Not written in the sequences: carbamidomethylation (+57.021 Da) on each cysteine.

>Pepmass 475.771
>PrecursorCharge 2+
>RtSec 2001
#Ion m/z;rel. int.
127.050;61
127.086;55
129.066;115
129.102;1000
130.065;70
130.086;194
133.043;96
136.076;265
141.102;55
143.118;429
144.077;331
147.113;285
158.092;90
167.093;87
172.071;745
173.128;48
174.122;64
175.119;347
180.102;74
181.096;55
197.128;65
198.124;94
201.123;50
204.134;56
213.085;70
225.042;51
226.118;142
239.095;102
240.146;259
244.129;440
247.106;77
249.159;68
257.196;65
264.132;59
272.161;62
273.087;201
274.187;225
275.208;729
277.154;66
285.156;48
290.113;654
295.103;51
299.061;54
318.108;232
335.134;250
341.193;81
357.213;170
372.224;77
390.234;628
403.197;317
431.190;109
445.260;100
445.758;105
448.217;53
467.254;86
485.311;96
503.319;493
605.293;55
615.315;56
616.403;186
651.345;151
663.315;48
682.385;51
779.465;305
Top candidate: [Carbamyl]-QYLLDKK 90%
Modifications: carbamylation on the N-terminus; Formula: C43H71N11O13; Share of listed intensity explained: 58%; Bonds covered: 6 of 6; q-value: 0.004; Species: Homo sapiens; Order not fixed by the main ion series: none
Peak identities: 129.102 is y1-H2O, 172.071 is b1, 275.208 is y2, 390.234 is y3, 503.319 is y4, 244.129 is DK internal, 144.077 is a1, 779.465 is y6, 147.113 is y1, 136.076 is Y immonium, 335.134 is b2, 318.108 is b2-NH3, 130.086 is y1-NH3, 616.403 is y5, 357.213 is LDK internal, 431.190 is b3-NH3, 485.311 is y4-H2O, 467.254 is precursor-NH3 2+, 372.224 is y3-H2O, 249.159 is YL-CO internal, 277.154 is YL internal, 257.196 is y2-H2O, 448.217 is b3

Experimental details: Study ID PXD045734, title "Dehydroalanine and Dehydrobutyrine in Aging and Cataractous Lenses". The biological material was derived from Homo sapiens. Experimental condition: material: lens fiber cells; extract: urea-insoluble fraction; lens region: outer nucleus. The proteins were cleaved with trypsin. Spectra were acquired by HCD fragmentation; the instrument was Q Exactive.